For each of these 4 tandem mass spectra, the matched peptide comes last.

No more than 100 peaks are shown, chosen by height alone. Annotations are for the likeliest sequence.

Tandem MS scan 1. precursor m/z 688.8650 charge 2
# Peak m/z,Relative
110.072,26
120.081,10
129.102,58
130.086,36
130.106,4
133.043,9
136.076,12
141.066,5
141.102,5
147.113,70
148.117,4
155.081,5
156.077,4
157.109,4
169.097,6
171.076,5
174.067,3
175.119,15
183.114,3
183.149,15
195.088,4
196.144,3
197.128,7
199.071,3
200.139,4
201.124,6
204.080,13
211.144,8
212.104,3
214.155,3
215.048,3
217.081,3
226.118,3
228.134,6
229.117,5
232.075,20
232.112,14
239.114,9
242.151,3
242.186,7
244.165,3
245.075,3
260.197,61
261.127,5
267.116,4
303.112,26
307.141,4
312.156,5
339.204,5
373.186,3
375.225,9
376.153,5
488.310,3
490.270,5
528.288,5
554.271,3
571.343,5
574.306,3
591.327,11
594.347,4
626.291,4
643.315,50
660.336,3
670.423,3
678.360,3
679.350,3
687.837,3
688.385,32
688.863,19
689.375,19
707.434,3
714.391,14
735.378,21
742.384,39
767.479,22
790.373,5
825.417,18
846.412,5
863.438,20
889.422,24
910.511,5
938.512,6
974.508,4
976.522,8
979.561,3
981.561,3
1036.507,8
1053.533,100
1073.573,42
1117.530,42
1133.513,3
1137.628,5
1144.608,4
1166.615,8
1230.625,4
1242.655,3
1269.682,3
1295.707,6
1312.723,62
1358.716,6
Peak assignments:
b10-CH4SO: 1053.533
y1: 147.113
y2: 260.197
y1-H2O: 129.102
b6: 643.315
b10: 1117.530
b7: 742.384
y1-NH3: 130.086
b8: 889.422
prec^2: 688.863
b8-CH4SO: 825.417
a7: 714.391
y3: 375.225
b11-CH4SO: 1166.615
y2-H2O: 242.186
b9-CH4SO: 938.512
b5: 528.288
int M(ox)LD: 376.153
y5-CH4SO: 571.343
y1-H2O M+1: 130.106
b6-NH3: 626.291
y1 M+1: 148.117
b11: 1230.625
y4: 488.310
Proposed sequence: RGVSQDVM(ox)LDIK
Assignment confidence: secure
Modified residues: oxidation on M8
Intensity explained: 48%
Bonds covered: 7 of 11
Neutral mass: 1375.715 Da
Order not fixed by the main ion series: R1-Q5

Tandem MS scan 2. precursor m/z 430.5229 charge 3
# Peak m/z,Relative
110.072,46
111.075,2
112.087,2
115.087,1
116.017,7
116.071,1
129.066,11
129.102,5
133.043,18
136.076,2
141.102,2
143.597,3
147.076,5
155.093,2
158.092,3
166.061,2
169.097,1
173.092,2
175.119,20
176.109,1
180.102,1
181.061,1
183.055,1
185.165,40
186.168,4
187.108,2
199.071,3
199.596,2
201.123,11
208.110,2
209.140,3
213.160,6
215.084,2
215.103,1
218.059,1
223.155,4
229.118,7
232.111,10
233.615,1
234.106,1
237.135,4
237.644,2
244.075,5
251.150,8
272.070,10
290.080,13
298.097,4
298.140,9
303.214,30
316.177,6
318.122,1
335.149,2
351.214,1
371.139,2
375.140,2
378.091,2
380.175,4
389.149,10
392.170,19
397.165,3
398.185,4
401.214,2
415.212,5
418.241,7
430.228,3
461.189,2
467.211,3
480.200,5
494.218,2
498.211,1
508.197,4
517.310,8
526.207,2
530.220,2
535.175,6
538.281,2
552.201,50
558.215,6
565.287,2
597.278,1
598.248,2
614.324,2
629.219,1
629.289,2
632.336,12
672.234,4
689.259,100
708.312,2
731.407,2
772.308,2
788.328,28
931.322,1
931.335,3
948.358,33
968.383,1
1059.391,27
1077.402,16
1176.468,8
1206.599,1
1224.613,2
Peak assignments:
y5: 689.259
y4: 552.201
imm. H: 110.072
a2: 185.165
y7: 948.358
y6: 788.328
y8-H2O: 1059.391
y1: 175.119
y3: 392.170
imm. C(cam): 133.043
y8: 1077.402
int EC(cam): 290.080
int VE-CO: 201.123
int EC(cam)-H2O: 272.070
int VEC(cam): 389.149
y9: 1176.468
int VE: 229.118
b2: 213.160
y4-NH3: 535.175
int HC(cam): 298.097
y5-NH3: 672.234
int VH: 237.135
a2 M+1: 186.168
y1-NH3: 158.092
int C(cam)VH: 397.165
y7-NH3: 931.335
int VH-CO: 209.140
imm. R-NH3: 112.087
imm. H M+1: 111.075
int C(cam)GC(cam): 378.091
y2: 335.149
int VEC(cam)-H2O: 371.139
int EC(cam)VH: 526.207
y3-NH3: 375.140
y2-NH3: 318.122
int C(cam)G: 218.059
Proposed sequence: IVEC(cam)VHC(cam)GC(cam)R
Assignment confidence: secure
Modified residues: carbamidomethylation on C4, carbamidomethylation on C7 and carbamidomethylation on C9
Intensity explained: 69%
Bonds covered: 9 of 9
Neutral mass: 1288.547 Da
Order not fixed by the main ion series: none

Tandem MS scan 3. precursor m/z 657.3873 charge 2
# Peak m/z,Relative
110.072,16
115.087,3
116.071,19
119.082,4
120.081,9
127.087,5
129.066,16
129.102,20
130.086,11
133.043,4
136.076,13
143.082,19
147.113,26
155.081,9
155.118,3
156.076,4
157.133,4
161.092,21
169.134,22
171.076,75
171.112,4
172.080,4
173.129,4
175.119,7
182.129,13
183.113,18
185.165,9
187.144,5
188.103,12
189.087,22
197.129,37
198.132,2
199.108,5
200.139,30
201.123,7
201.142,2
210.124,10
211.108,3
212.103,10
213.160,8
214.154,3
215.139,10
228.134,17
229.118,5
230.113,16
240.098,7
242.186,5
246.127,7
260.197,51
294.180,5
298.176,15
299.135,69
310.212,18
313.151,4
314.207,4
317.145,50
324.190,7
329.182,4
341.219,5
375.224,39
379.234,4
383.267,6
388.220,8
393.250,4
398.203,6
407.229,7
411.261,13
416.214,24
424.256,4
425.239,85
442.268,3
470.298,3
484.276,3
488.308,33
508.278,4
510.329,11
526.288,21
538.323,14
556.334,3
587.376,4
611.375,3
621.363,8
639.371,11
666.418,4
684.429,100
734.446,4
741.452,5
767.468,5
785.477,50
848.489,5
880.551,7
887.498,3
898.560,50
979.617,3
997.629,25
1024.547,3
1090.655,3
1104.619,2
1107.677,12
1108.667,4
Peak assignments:
y6: 684.429
int PVID: 425.239
b2-H2O: 171.076
b3-H2O: 299.135
y2: 260.197
y8: 898.560
b3: 317.145
y7: 785.477
y3: 375.224
int PV: 197.129
y4: 488.308
int QV-CO: 200.139
y1: 147.113
y9: 997.629
b4: 416.214
b2: 189.087
int PV-CO: 169.134
a2: 161.092
y1-H2O: 129.102
int PVI: 310.212
int QV: 228.134
int TQ: 230.113
int TPV: 298.176
int PVIDL: 538.323
int VLTP: 411.261
y10-H2O: 1107.677
y1-NH3: 130.086
int TQ-H2O: 212.103
int LT: 215.139
int VL-CO: 185.165
int VL: 213.160
a4: 388.220
int ID-CO: 201.123
y8-H2O: 880.551
b4-H2O: 398.203
int ID: 229.118
int LT-CO: 187.144
int TP: 199.108
y7-H2O: 767.468
y2-H2O: 242.186
int QVL: 341.219
y5: 587.376
y10-NH3: 1108.667
int TQV: 329.182
int VLT: 314.207
y6-H2O: 666.418
b2-H2O M+1: 172.080
int TP-CO: 171.112
int TQVL: 442.268
y9-H2O: 979.617
y4-H2O: 470.298
int PV M+1: 198.132
int QV-CO M+1: 201.142
Proposed sequence: STQVLTPVIDLK
Assignment confidence: secure
Modified residues: none
Intensity explained: 76%
Bonds covered: 10 of 11
Neutral mass: 1312.760 Da
Order not fixed by the main ion series: S1-T2

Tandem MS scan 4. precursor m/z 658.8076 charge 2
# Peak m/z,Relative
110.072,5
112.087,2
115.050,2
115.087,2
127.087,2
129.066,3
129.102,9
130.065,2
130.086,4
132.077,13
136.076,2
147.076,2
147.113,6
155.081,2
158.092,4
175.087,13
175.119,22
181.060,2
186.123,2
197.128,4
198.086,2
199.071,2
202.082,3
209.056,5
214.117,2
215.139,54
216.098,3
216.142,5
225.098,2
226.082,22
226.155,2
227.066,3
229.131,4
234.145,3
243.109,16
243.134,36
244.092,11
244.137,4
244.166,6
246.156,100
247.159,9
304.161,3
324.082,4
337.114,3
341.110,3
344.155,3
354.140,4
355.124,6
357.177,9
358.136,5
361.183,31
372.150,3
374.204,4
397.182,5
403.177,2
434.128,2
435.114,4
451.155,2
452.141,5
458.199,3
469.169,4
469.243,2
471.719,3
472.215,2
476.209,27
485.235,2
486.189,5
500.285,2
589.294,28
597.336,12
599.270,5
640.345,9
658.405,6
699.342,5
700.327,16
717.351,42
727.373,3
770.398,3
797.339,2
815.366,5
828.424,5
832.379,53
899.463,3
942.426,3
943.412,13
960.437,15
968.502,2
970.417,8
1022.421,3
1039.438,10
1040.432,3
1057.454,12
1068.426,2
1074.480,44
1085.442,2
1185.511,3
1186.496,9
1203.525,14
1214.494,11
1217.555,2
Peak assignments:
y2: 246.156
a2: 215.139
y7: 832.379
y9: 1074.480
y6: 717.351
b2: 243.134
y3: 361.183
y5: 589.294
y4: 476.209
int EN-H2O: 226.082
y1: 175.119
int NQ: 243.109
y6-NH3: 700.327
y8: 960.437
y10: 1203.525
y8-NH3: 943.412
y9-NH3: 1057.454
int EN: 244.092
y2 M+1: 247.159
b3: 357.177
y10-NH3: 1186.496
y6-H2O: 699.342
int NQD: 358.136
a2 M+1: 216.142
int ENQ-H2O: 354.140
y1-NH3: 158.092
b2 M+1: 244.137
y2-NH3: 229.131
y10-H2O: 1185.511
y8-H2O: 942.426
y8-H2O^2: 471.719
int ENQ: 372.150
int EN-CO: 216.098
y4-H2O: 458.199
y3-NH3: 344.155
b4: 485.235
imm. R-NH3: 112.087
Proposed sequence: IENQDQLDDAR
Assignment confidence: secure
Modified residues: none
Intensity explained: 71%
Bonds covered: 10 of 10
Neutral mass: 1315.601 Da
Order not fixed by the main ion series: none

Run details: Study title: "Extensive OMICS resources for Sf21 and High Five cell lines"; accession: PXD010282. The study's record names Spodoptera frugiperda and Trichoplusia ni. Digestion enzyme: trypsin. The software merged each recognised isotope cluster into one peak at charge 1.